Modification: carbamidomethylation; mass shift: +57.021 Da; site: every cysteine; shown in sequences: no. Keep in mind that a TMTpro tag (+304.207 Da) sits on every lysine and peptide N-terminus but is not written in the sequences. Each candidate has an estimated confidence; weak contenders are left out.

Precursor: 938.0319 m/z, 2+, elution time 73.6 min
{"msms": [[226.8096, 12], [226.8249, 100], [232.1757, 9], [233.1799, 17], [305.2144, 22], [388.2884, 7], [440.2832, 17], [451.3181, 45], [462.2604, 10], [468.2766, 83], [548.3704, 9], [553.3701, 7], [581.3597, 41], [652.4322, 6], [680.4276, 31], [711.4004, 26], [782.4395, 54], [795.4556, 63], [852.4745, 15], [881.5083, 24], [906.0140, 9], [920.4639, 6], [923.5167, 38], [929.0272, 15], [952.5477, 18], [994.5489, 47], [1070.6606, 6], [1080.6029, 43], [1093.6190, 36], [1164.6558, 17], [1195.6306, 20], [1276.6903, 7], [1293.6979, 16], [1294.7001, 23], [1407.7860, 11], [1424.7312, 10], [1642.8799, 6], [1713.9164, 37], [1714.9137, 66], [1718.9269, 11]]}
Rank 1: YIVDGAAVAEMK [0.99]
PTMs: only the fixed ones
Error: +1.3 ppm
Share of listed intensity explained: 71%
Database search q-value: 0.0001
Precursor neutral mass: 1874.049 Da
Order not shown by the fragments: none
Annotated peaks: tag ion = 305.2144; a1 = 440.2832; y1 = 451.3181; b1 = 468.2766; a2 = 553.3701; b2 = 581.3597; a3 = 652.4322; b3 = 680.4276; y3 = 711.4004; y4 = 782.4395; b4 = 795.4556; b5 = 852.4745; y5 = 881.5083; b6 = 923.5167; parent-H2O 2+ = 929.0272; y6 = 952.5477; b7 = 994.5489; y8 = 1080.6029; b8 = 1093.6190; b9 = 1164.6558; y9 = 1195.6306; y10-H2O = 1276.6903; b10 = 1293.6979; y10 = 1294.7001; y11 = 1407.7860; b11 = 1424.7312

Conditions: The digestion used trypsin. Instrument for these spectra: Orbitrap Fusion Lumos.